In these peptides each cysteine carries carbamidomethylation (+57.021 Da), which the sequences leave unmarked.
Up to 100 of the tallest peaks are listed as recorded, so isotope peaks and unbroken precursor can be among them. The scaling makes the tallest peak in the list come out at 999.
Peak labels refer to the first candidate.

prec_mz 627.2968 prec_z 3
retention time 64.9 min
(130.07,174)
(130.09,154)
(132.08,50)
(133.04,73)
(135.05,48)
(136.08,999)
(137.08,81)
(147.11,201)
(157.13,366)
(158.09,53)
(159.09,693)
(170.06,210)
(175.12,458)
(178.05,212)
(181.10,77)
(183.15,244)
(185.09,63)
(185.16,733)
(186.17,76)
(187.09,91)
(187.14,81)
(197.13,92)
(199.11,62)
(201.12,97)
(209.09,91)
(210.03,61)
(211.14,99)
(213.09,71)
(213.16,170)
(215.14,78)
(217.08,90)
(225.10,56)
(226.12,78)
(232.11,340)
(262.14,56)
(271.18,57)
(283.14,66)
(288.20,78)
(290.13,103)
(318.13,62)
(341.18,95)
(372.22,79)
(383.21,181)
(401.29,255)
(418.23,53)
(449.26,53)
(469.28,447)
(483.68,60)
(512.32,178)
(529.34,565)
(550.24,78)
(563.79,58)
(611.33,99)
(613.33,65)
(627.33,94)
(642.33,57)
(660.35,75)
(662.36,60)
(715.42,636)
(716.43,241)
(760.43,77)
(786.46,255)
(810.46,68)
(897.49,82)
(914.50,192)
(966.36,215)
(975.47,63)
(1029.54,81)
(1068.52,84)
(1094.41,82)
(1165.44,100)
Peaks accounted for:
mz,ion
175.12,y1
288.20,y2
401.29,y3
529.34,y4
715.42,y5
786.46,y6
1029.54,y8
966.36,b9
483.68,b9++
1094.41,b10
1165.44,b11
158.09,y1-NH3
271.18,y2-NH3
512.32,y4-NH3
897.49,y7-NH3
225.10,int HS
136.08,imm. Y
159.09,imm. W
137.08,imm. Y isotope
716.43,y5 isotope
Putative peptide: YGGYHSDADQAWQLLR, probability 99%
Modified residues: none
Molecular formula: C84H118N24O26
Calculated monoisotopic mass: 1878.8649 Da
Error: +1.9 ppm
Backbone bonds with an ion: 8 of 15
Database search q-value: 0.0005
Residues whose order the peaks leave open: Y1-A8

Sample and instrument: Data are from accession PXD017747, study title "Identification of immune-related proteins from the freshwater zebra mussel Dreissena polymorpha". Organism: Dreissena polymorpha. Digestion of the proteins employed trypsin. Note that the instrument was Q Exactive HF.